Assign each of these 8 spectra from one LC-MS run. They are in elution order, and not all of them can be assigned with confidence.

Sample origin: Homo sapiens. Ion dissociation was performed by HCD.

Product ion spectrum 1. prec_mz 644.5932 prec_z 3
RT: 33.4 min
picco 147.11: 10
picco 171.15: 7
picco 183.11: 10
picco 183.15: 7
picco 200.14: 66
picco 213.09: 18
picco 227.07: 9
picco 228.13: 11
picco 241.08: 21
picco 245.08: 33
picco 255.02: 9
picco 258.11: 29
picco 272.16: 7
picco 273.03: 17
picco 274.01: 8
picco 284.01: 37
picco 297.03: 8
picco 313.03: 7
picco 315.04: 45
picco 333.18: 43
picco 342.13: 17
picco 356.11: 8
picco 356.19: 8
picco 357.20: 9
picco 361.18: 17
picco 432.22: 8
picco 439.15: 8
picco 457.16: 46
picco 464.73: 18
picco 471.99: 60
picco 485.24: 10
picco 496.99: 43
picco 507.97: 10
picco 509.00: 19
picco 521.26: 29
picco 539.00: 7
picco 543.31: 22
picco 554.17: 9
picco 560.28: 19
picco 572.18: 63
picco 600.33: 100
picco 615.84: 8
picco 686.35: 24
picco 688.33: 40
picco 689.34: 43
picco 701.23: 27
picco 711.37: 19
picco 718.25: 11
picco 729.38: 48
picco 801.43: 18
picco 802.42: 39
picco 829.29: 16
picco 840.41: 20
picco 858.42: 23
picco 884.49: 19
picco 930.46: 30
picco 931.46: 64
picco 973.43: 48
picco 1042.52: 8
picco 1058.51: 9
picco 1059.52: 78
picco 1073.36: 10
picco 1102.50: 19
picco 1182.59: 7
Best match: PDEDDEQEDEEGPLGEK selected as M+1, strong
Formula: C77H115N19O39 | From protein: Chondroitin sulfate N-acetylgalactosaminyltransferase 2 (CSGALNACT2, Q8N6G5)
Explained peaks: 147.11 [y1+], 333.18 [y3+], 543.31 [y5+], 272.16 [y5++], 600.33 [y6+], 729.38 [y7+], 858.42 [y8+], 973.43 [y9+], 1102.50 [y10+], 213.09 [b2+], 342.13 [b3+], 457.16 [b4+], 572.18 [b5+], 701.23 [b6+], 829.29 [b7+], 1073.36 [b9+], 711.37 [y7-H2O+], 356.19 [y7-H2O++], 840.41 [y8-H2O+], 439.15 [b4-H2O+], 554.17 [b5-H2O+]

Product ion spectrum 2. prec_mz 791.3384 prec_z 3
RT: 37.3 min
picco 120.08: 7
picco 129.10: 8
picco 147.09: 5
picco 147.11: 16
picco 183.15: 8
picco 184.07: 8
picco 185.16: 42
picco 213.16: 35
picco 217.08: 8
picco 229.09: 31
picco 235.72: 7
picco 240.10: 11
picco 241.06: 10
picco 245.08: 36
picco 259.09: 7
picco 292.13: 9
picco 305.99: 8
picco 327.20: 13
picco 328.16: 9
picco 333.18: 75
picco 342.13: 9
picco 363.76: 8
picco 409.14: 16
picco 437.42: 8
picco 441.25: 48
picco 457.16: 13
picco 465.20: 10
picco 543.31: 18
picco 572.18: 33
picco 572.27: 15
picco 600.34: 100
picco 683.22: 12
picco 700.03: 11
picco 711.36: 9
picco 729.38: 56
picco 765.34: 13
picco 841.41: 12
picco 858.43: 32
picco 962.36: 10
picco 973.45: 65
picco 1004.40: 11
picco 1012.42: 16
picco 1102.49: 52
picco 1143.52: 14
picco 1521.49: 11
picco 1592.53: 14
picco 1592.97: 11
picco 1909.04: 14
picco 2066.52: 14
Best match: VINNPDEDDEQEDEEGPLGEK selected as M+1, strong
Formula: C96H147N25O45 | From protein: Chondroitin sulfate N-acetylgalactosaminyltransferase 2 (CSGALNACT2, Q8N6G5)
Explained peaks: 147.11 [y1+], 333.18 [y3+], 543.31 [y5+], 600.34 [y6+], 729.38 [y7+], 858.43 [y8+], 973.45 [y9+], 1102.49 [y10+], 213.16 [b2+], 327.20 [b3+], 441.25 [b4+], 1012.42 [b9+], 129.10 [y1-H2O+], 711.36 [y7-H2O+], 765.34 [b7-NH3+], 185.16 [a2+], 217.08 [int(DE-CO)], 229.09 [int(NN)], 245.08 [int(DE)], 259.09 [int(EE)], 342.13 [int(PDE)], 457.16 [int(PDED)], 572.18 [int(PDEDD)]

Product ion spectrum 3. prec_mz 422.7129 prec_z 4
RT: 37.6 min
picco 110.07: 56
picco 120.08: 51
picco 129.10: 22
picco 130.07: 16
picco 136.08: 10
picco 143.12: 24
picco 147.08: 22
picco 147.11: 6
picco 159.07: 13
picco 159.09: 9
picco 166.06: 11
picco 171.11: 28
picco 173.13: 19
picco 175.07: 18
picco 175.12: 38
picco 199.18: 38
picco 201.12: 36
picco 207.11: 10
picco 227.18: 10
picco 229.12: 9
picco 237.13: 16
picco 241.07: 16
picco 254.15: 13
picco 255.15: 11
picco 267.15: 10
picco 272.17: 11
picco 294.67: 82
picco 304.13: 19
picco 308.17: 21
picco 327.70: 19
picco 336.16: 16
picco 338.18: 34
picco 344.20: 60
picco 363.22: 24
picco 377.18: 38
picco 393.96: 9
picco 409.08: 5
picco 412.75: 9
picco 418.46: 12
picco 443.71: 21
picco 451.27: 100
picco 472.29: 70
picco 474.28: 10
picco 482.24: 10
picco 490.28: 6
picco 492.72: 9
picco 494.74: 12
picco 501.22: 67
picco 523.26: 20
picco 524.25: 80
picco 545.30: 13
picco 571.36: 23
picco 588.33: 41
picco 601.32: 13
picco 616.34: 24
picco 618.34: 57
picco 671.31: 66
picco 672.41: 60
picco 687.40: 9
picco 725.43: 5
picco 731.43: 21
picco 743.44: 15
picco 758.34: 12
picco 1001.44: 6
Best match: (carb)-EVKGWGGEDVHLYR, strong
Formula: C75H110N22O23 | From protein: Chondroitin sulfate N-acetylgalactosaminyltransferase 2 (CSGALNACT2, Q8N6G5)
Explained peaks: 175.12 [y1+], 338.18 [y2+], 451.27 [y3+], 588.33 [y4+], 294.67 [y4++], 344.20 [y5++], 494.74 [y8++], 523.26 [y9++], 501.22 [b9++], 418.46 [precursor-NH3++++], 110.07 [H immonium], 136.08 [Y immonium], 159.09 [W immonium]

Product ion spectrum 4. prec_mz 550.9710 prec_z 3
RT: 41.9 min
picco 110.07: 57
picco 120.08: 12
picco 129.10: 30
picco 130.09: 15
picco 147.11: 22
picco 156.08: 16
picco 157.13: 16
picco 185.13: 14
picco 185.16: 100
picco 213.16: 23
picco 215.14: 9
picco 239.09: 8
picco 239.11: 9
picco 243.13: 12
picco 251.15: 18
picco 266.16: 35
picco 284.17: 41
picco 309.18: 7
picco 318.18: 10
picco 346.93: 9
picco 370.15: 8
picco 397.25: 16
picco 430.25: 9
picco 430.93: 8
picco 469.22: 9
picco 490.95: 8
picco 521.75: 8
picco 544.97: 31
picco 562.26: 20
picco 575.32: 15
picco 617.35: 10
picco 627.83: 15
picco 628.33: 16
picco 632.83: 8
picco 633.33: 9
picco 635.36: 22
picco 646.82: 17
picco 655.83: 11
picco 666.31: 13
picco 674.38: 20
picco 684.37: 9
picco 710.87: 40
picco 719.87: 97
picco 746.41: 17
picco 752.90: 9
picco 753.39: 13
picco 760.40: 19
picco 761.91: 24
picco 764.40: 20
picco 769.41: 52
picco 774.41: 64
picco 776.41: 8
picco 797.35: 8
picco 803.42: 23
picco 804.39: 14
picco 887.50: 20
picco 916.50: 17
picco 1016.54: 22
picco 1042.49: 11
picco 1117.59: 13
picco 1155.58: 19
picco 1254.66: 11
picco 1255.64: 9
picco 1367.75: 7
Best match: LVFREEIETHLHK, very strong
Formula: C75H119N21O21 | From protein: Chondroitin sulfate N-acetylgalactosaminyltransferase 2 (CSGALNACT2, Q8N6G5)
Explained peaks: 147.11 [y1+], 284.17 [y2+], 397.25 [y3+], 635.36 [y5+], 318.18 [y5++], 764.40 [y6+], 719.87 [y11++], 769.41 [y12++], 213.16 [b2+], 774.41 [b6+], 887.50 [b7+], 1016.54 [b8+], 1117.59 [b9+], 1254.66 [b10+], 627.83 [b10++], 684.37 [b11++], 752.90 [b12++], 129.10 [y1-H2O+], 130.09 [y1-NH3+], 266.16 [y2-H2O+], 617.35 [y5-H2O+], 309.18 [y5-H2O++], 710.87 [y11-H2O++], 760.40 [y12-H2O++], 185.16 [a2+], 544.97 [precursor-H2O+++], 215.14 [int(EI-CO)], 239.11 [int(TH)], 243.13 [int(EI)], 251.15 [int(HL)], 562.26 [int(FREE)], 110.07 [H immonium], 120.08 [F immonium], 628.33 [b10++ M+1], 753.39 [b12++ M+1]

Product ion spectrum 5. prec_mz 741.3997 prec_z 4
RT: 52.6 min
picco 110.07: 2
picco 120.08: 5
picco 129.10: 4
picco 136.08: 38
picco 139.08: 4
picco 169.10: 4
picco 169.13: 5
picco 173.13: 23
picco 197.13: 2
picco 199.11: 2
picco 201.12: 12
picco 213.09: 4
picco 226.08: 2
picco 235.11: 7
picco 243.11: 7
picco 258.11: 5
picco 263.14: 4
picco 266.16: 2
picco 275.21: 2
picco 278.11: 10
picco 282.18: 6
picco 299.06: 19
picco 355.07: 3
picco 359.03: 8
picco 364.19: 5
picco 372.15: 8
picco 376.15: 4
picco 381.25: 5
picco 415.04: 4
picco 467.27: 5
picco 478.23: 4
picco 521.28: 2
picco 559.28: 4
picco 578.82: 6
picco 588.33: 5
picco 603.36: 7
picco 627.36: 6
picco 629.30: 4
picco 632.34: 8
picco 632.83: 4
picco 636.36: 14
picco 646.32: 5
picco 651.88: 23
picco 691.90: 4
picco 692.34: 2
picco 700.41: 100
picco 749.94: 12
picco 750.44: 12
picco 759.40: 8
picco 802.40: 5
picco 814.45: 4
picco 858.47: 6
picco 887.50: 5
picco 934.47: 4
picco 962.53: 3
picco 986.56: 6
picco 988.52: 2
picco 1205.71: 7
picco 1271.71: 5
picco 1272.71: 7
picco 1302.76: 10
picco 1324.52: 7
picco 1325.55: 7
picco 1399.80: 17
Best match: SLYNPAIVYANQEVPPPVEQQLVHKK selected as M+1, strong
Formula: C136H213N35O39 | From protein: Chondroitin sulfate N-acetylgalactosaminyltransferase 2 (CSGALNACT2, Q8N6G5)
Explained peaks: 275.21 [y2+], 1205.71 [y10+], 603.36 [y10++], 1302.76 [y11+], 651.88 [y11++], 1399.80 [y12+], 700.41 [y12++], 467.27 [y12+++], 749.94 [y13++], 814.45 [y14++], 201.12 [b2+], 364.19 [b3+], 478.23 [b4+], 646.32 [b6+], 759.40 [b7+], 858.47 [b8+], 129.10 [y1-H2O+], 173.13 [a2+], 169.10 [int(PA)], 169.13 [int(VP-CO)], 197.13 [int(VP)], 235.11 [int(YA)], 243.11 [int(NQ)], 258.11 [int(QE)], 263.14 [int(VY)], 266.16 [int(HK)], 278.11 [int(YN)], 282.18 [int(PAI)], 372.15 [int(NQE)], 381.25 [int(PAIV)], 110.07 [H immonium], 136.08 [Y immonium], 750.44 [y13++ M+1]

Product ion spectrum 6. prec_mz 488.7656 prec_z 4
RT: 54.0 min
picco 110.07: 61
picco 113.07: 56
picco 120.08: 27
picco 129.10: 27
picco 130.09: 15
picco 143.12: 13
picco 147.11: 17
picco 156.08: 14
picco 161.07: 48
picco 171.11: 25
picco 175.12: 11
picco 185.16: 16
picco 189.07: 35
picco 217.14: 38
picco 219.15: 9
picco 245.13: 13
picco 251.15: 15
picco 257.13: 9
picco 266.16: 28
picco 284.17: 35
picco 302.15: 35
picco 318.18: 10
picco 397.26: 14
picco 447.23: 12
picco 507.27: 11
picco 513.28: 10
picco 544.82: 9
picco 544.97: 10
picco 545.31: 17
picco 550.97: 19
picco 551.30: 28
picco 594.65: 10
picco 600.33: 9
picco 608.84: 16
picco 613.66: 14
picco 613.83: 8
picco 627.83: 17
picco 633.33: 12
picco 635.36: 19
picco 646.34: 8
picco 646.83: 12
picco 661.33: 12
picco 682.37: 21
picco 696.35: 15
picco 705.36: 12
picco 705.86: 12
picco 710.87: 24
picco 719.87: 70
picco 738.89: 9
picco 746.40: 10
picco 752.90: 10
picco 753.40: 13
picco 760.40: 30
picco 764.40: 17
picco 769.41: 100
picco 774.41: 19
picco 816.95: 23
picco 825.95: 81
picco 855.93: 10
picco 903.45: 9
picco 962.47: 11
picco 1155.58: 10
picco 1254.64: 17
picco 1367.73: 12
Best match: LGMLVFREEIETHLHK, very strong
Formula: C88H142N24O24S | From protein: Chondroitin sulfate N-acetylgalactosaminyltransferase 2 (CSGALNACT2, Q8N6G5)
Explained peaks: 147.11 [y1+], 284.17 [y2+], 397.26 [y3+], 635.36 [y5+], 318.18 [y5++], 764.40 [y6+], 646.34 [y10++], 719.87 [y11++], 769.41 [y12++], 513.28 [y12+++], 825.95 [y13++], 550.97 [y13+++], 594.65 [y14+++], 613.66 [y15+++], 171.11 [b2+], 302.15 [b3+], 129.10 [y1-H2O+], 130.09 [y1-NH3+], 266.16 [y2-H2O+], 746.40 [y6-H2O+], 710.87 [y11-H2O++], 760.40 [y12-H2O++], 816.95 [y13-H2O++], 143.12 [a2+], 161.07 [int(GM-CO)], 189.07 [int(GM)], 217.14 [int(ML-CO)], 245.13 [int(ML)], 251.15 [int(HL)], 110.07 [H immonium], 120.08 [F immonium], 551.30 [y13+++ M+1]

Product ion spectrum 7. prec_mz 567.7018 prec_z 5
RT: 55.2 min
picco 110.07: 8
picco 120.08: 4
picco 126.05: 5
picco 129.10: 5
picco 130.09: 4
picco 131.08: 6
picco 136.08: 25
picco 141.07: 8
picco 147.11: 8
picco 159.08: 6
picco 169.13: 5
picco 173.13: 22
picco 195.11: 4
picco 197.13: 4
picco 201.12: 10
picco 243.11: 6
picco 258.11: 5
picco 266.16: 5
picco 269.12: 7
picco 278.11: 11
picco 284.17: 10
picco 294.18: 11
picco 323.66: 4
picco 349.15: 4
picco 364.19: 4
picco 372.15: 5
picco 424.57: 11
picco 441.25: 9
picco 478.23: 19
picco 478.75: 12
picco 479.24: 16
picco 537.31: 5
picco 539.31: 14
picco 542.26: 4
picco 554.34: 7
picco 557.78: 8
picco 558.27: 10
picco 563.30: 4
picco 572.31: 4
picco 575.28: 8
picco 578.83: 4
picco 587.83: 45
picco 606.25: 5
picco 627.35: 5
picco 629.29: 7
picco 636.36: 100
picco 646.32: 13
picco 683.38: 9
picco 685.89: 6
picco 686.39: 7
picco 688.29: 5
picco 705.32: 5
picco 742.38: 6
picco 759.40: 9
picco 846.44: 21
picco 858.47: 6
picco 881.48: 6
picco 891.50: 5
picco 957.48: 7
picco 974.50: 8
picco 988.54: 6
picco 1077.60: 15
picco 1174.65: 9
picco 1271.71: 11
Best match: SLYNPAIVYANQEVPPPVEQQLVHK selected as M+1, weak / SLYNPAIVYAN(deam)QEVPPPVEQQLVHK, very weak / SLYNPAIVYANQ(deam)EVPPPVEQQLVHK, very weak
From protein: Chondroitin sulfate N-acetylgalactosaminyltransferase 2 (CSGALNACT2, Q8N6G5)
Explained peaks (top candidate): 147.11 [y1+], 284.17 [y2+], 881.48 [y7+], 441.25 [y7++], 1077.60 [y9+], 539.31 [y9++], 1174.65 [y10+], 587.83 [y10++], 1271.71 [y11+], 636.36 [y11++], 424.57 [y11+++], 685.89 [y12++], 201.12 [b2+], 364.19 [b3+], 478.23 [b4+], 575.28 [b5+], 646.32 [b6+], 759.40 [b7+], 858.47 [b8+], 129.10 [y1-H2O+], 130.09 [y1-NH3+], 266.16 [y2-H2O+], 578.83 [y10-H2O++], 627.35 [y11-H2O++], 629.29 [b6-NH3+], 742.38 [b7-NH3+], 173.13 [a2+], 169.13 [int(VP-CO)], 195.11 [int(PP)], 197.13 [int(VP)], 243.11 [int(NQ)], 258.11 [int(QE)], 278.11 [int(YN)], 349.15 [int(YAN)], 372.15 [int(NQE)], 110.07 [H immonium], 136.08 [Y immonium], 686.39 [y12++ M+1]
Another precursor seems to contribute: GTQYELFFK (2+), giving 159.08 [b2+], 294.18 [y2+], 554.34 [y4+], 683.38 [y5+], 846.44 [y6+], 974.50 [y7+]

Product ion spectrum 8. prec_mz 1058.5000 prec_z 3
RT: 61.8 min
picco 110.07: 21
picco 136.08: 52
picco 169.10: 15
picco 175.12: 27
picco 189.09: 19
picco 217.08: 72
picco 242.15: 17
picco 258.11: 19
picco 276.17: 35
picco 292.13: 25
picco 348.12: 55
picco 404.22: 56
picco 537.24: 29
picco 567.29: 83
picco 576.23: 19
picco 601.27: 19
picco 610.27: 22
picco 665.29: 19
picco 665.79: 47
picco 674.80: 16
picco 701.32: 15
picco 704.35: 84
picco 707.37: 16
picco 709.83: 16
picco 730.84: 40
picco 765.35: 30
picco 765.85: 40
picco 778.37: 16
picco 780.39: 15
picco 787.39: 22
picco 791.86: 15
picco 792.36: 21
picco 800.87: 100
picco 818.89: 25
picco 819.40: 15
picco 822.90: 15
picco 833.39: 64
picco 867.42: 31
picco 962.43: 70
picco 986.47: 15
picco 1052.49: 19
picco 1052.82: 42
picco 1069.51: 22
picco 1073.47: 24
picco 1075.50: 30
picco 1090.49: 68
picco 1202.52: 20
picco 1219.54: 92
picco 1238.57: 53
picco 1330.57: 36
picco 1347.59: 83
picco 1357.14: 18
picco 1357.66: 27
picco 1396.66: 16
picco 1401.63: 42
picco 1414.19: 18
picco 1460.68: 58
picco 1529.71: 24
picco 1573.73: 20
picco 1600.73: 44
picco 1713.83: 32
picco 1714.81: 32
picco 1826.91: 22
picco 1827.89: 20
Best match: (ac)-GVVGENYGKEYYQALLQEQEEHYQTR, very strong
Formula: C140H205N37O48 | From protein: Chondroitin sulfate N-acetylgalactosaminyltransferase 2 (CSGALNACT2, Q8N6G5)
Explained peaks: 175.12 [y1+], 276.17 [y2+], 404.22 [y3+], 567.29 [y4+], 704.35 [y5+], 833.39 [y6+], 962.43 [y7+], 1090.49 [y8+], 1219.54 [y9+], 610.27 [y9++], 1347.59 [y10+], 1460.68 [y11+], 730.84 [y11++], 787.39 [y12++], 822.90 [y13++], 1075.50 [b10+], 1238.57 [b11+], 1401.63 [b12+], 701.32 [b12++], 765.35 [b13++], 1600.73 [b14+], 800.87 [b14++], 1826.91 [b16+], 1073.47 [y8-NH3+], 537.24 [y8-NH3++], 601.27 [y9-H2O++], 1330.57 [y10-NH3+], 665.29 [y10-H2O++], 665.79 [y10-NH3++], 778.37 [y12-H2O++], 791.86 [b14-H2O++], 1052.49 [precursor-H2O+++], 1052.82 [precursor-NH3+++], 242.15 [int(LQ)], 258.11 [int(QE)], 292.13 [int(YQ)], 110.07 [H immonium], 136.08 [Y immonium], 765.85 [b13++ M+1], 792.36 [b14-H2O++ M+1]